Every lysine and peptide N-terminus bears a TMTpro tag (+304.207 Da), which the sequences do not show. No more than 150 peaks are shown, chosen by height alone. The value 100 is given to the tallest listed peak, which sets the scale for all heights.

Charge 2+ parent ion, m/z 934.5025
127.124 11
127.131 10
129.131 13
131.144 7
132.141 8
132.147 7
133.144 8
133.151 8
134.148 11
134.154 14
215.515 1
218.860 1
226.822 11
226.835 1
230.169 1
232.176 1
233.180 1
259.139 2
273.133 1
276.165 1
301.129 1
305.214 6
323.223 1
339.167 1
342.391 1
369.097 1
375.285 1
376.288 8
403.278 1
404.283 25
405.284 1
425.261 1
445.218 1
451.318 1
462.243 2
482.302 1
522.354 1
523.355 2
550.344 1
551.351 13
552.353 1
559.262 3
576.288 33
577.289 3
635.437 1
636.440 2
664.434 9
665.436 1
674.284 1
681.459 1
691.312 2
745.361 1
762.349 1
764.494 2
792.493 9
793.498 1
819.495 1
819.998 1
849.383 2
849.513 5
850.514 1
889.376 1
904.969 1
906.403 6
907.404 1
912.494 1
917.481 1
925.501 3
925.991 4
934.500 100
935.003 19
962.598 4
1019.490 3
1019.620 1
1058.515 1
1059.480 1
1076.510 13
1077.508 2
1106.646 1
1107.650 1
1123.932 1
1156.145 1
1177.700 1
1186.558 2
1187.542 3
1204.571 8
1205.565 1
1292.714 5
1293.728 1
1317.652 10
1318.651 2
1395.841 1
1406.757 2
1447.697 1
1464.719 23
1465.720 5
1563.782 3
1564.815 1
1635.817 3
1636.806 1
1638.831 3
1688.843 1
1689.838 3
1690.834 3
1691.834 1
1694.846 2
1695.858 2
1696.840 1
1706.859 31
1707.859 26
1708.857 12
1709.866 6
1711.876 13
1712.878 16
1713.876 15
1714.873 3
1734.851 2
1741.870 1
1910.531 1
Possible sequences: {"VFLQGLGSADNWTR": 0.99}
Calculated monoisotopic mass: 1866.9913 Da; Mass error: -0.4 ppm; Share of listed intensity explained: 72%; Backbone bonds with an ion: 12 of 13; Source protein: Component of the Tol biopolymer transport system (Bd2053, Q6MLF8); Location: 773-786; Taxon: Bdellovibrio bacteriovorus; Neutral mass: 1866.990 Da; Residues whose order the peaks leave open: T13-R14
Fragment ions: 127.12 [tag reporter], 127.13 [tag reporter], 129.13 [tag reporter], 131.14 [tag reporter], 132.14 [tag reporter], 132.15 [tag reporter], 133.14 [tag reporter], 133.15 [tag reporter], 134.15 [tag reporter], 134.15 [tag reporter], 259.14 [y2-17], 273.13 [internal NW-28], 276.17 [y2], 301.13 [internal NW], 305.21 [cleaved tag], 376.29 [a1], 404.28 [b1], 405.28 [b1 iso1], 445.22 [y3-17], 462.24 [y3], 523.36 [a2], 551.35 [b2], 552.35 [b2 iso1], 559.26 [y4-17], 576.29 [y4], 577.29 [y4 iso1], 636.44 [a3], 664.43 [b3], 665.44 [b3 iso1], 674.28 [y5-17], 691.31 [y5], 762.35 [y6], 764.49 [a4], 792.49 [b4], 793.50 [b4 iso1], 849.38 [y7], 849.51 [b5], 850.51 [b5 iso1], 889.38 [y8-17], 906.40 [y8], 907.40 [y8 iso1], 925.50 [prec-18^2], 925.99 [prec-17^2], 934.50 [prec^2], 935.00 [prec^2 iso1], 962.60 [b6], 1019.49 [y9], 1019.62 [b7], 1059.48 [y10-17], 1076.51 [y10], 1077.51 [y10 iso1], 1106.65 [b8], 1107.65 [b8 iso1], 1186.56 [y11-18], 1187.54 [y11-17], 1204.57 [y11], 1205.57 [y11 iso1], 1292.71 [b10], 1293.73 [b10 iso1], 1317.65 [y12], 1318.65 [y12 iso1], 1406.76 [b11], 1447.70 [y13-17], 1464.72 [y13], 1465.72 [y13 iso1]

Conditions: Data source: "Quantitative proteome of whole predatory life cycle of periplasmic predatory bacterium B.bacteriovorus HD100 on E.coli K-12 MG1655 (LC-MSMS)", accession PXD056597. organism=Bdellovibrio bacteriovorus HD100. Sample details: strain: HD100 and K-12 MG1655; material: cell pellet; genotype: wild type; medium: Ca/HEPES buffer. The proteins underwent trypsin digestion. Mass spectrometer: Orbitrap Fusion Lumos.